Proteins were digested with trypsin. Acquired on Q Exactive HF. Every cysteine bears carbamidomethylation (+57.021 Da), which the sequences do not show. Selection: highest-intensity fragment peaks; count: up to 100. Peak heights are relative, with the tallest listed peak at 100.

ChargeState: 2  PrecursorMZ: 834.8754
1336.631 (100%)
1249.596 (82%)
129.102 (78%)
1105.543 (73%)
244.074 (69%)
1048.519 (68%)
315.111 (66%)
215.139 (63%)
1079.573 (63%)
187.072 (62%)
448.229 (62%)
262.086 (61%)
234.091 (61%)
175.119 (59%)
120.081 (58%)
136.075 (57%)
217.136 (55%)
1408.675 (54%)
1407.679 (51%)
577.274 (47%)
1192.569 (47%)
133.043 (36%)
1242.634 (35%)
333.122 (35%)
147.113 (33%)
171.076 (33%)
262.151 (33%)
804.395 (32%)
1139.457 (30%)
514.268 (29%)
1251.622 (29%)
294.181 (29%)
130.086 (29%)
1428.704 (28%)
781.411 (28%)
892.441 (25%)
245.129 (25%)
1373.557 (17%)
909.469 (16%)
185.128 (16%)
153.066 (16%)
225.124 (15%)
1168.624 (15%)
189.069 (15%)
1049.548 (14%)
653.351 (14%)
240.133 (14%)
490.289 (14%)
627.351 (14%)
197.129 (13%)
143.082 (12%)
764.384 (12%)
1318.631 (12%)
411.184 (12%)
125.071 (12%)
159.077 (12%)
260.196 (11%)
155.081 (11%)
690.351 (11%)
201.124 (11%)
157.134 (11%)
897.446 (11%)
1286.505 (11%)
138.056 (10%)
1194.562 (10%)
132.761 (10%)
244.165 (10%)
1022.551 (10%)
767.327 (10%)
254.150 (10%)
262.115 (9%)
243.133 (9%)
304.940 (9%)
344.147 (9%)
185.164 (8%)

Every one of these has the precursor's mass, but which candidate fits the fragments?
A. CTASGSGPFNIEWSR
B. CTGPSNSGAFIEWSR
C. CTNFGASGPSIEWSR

A: CTASGSGPFNIEWSR. b and y ions with a match: 14 for A, 7 for B and 7 for C.

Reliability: near certain
Peak assignments:
  175.119 y1+ +R
  262.151 y2+ +S
  448.229 y3+ +W
  577.274 y4+ +E
  690.351 y5+ +I
  804.395 y6+ +N
  1048.519 y8+ +PF
  1105.543 y9+ +G
  1192.569 y10+ +S
  1249.596 y11+ +G
  1336.631 y12+ +S
  1407.679 y13+ +A
  262.086 b2+ +CT
  333.122 b3+ +A
  1318.631 y12-H2O+
  244.074 b2-H2O+
  315.111 b3-H2O+
  133.043 a1+
  234.091 a2+
  155.081 internal GP
  159.077 internal AS
  215.139 internal IE-CO
  225.124 internal IE-H2O
  243.133 internal IE
  245.129 internal PF
  120.081 Imm-F
  1408.675 y13+ iso1